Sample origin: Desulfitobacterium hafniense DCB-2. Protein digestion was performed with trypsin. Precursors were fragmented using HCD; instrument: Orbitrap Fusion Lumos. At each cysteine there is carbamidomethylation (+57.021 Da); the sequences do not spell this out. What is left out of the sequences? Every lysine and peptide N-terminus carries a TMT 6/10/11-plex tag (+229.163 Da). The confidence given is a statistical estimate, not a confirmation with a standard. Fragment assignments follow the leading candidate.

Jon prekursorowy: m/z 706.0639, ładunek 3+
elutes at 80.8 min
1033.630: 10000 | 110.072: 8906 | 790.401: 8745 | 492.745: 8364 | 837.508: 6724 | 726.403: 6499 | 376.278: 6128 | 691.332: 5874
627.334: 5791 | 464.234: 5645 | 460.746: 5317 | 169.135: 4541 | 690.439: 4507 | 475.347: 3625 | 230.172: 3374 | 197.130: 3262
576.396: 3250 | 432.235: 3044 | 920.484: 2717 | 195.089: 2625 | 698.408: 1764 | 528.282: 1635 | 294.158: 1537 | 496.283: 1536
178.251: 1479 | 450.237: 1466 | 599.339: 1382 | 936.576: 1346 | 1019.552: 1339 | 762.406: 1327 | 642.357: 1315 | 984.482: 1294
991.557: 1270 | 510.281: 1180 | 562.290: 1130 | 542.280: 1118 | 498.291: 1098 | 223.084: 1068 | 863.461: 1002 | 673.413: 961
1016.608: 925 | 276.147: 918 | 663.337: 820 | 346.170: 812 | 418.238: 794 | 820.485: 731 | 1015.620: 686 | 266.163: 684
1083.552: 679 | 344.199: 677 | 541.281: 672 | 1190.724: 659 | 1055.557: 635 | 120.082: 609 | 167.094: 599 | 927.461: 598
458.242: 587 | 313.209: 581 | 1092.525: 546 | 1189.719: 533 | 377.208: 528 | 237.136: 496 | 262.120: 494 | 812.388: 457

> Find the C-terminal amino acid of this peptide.
Residue: lysine (K).

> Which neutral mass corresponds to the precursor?
In daltons, 2115.170, from (m/z − 1.00728) × 3.

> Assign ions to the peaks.
y1 +K (376.278), y2 +V (475.347), y3 +T (576.396), y4 +N (690.439), y5 +F (837.508), y6 +V (936.576), y7 +P (1033.630), y9 +GV (1189.719), b1 +M(+15.99) (377.208), b3 +GQ (562.290), b4 +E (691.332), b5 +V (790.401), b6 +H (927.461), b6^2 (464.234), b7 +G (984.482), b7^2 (492.745), b8 +V (1083.552), b8^2 (542.280), y4-NH3 (673.413), y5-NH3 (820.485), y7-H2O (1015.620), y7-NH3 (1016.608), b3-CH4SO (498.291), b4-CH4SO (627.334), b5-CH4SO (726.403), b6-CH4SO (863.461), b7-CH4SO (920.484), b8-CH4SO (1019.552), a4 (663.337), a5 (762.406), a8 (1055.557), internal HG-CO (167.094), internal VP-CO (169.135), internal HG (195.089), internal VP (197.130), internal VH (237.136), internal FN (262.120), internal VHG (294.158), internal PVF (344.199), internal PVFN (458.242), imm(H) (110.072), imm(F) (120.082), intact tag (230.172), y9 iso1 (1190.724)

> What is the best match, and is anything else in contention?
M(+15.99)GQEVHGVPVFNTVK (0.99)

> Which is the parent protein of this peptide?
CoA-binding domain protein (Dhaf_3087, B8G049), residues 44 to 58.

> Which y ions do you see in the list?
y1, y2, y3, y4, y5, y6, y7 and y9.

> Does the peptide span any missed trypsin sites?
None were missed.

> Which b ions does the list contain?
b1, b3, b4, b5, b6, b7 and b8.